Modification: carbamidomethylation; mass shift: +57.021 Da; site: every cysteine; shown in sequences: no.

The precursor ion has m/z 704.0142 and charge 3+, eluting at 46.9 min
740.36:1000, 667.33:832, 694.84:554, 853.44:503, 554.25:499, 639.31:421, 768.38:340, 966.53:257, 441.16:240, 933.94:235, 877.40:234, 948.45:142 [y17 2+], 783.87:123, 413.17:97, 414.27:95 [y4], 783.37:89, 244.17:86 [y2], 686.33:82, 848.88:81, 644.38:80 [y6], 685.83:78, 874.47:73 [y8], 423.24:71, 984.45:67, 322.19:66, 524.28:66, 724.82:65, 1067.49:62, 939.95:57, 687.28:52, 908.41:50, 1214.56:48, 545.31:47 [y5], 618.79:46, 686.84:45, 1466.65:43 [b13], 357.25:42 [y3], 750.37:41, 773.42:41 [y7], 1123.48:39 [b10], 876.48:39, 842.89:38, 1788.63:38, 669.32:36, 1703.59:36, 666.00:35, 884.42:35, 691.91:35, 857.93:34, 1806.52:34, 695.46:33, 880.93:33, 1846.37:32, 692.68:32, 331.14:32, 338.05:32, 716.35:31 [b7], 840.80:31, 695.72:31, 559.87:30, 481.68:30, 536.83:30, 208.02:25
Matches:
1. TLEESGVDYELTEVMGLPK (prob. 90%)
Modifications: none | Chemical formula: C92H148N20O34S | Mass error: +1.0 ppm | Share of listed intensity explained: 9% | Bond coverage: 10 of 18 | Neutral mass: 2109.021 Da | Order not fixed by the main ion series: T1-L2, E3-V7, D8-E10, P18-K19

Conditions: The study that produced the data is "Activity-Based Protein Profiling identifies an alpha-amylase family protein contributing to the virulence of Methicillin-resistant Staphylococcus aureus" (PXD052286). Species sampled: Staphylococcus aureus. Recorded for this sample: strain: USA300 JE2; material: cells; medium: tryptic soy agar with 100 mM MgCl2; time: 24 h growth; extract: streptavidin enrichment of probe-labelled proteins. Protease: trypsin. Data were collected with CID fragmentation on LTQ Orbitrap.